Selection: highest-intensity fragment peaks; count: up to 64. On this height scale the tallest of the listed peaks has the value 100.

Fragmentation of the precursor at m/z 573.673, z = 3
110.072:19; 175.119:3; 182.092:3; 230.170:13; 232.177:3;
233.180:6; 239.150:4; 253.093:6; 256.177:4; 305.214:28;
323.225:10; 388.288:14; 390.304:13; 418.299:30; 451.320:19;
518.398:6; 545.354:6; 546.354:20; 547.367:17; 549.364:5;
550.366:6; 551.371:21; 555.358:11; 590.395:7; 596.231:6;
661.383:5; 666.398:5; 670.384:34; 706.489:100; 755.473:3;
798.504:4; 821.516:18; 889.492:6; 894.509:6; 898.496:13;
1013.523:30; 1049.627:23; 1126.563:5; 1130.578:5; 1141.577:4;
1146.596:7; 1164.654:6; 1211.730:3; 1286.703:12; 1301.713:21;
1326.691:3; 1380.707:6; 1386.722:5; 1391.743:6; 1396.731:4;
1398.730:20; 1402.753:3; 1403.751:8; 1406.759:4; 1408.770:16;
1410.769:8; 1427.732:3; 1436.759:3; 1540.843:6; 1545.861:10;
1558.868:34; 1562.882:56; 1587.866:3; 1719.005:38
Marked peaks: 451.32: y1 +K[TMTpro], 706.49: y3 +VR, 821.52: y4 +D, 1049.63: y6 +ID, 1164.65: y7 +D, 1301.71: y8 +H, 418.30: b1 +[TMTpro]-I, 555.36: b2 +H, 670.38: b3 +D, 898.50: b5 +ID, 1013.52: b6 +D, 590.40: y2-NH3, 390.30: a1, 1719.01: precursor, 253.09: int. HD, 256.18: int. VR, 110.07: H immonium, 305.21: tag ion
Best match: [TMTpro]-IHDIDDVRK[TMTpro]
Chance of being right: 0.99
Competing matches: n/a
Share of listed intensity explained: 51% | Bond coverage: 6 of 8 | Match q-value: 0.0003 | Protein match: inorganic diphosphatase (LOC103063228, A0A9F5N745) | Measured neutral mass: 1717.997 Da | Residues the ladder does not order: I4-D5, V7-R8

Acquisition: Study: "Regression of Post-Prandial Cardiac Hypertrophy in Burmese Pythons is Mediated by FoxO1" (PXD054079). The sample was taken from Python bivittatus. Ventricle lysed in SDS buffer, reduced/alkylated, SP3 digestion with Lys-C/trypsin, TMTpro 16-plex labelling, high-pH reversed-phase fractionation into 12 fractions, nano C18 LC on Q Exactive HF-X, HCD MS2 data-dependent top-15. Experimental condition: material: heart ventricle tissue; mixed: pooled feeding timepoints (TMT multiplex). Proteolysis: trypsin. The mass spectrometer used for acquisition was Q Exactive HF-X. Multiply charged fragments may be listed at their singly charged m/z, since the data were charge-deconvoluted.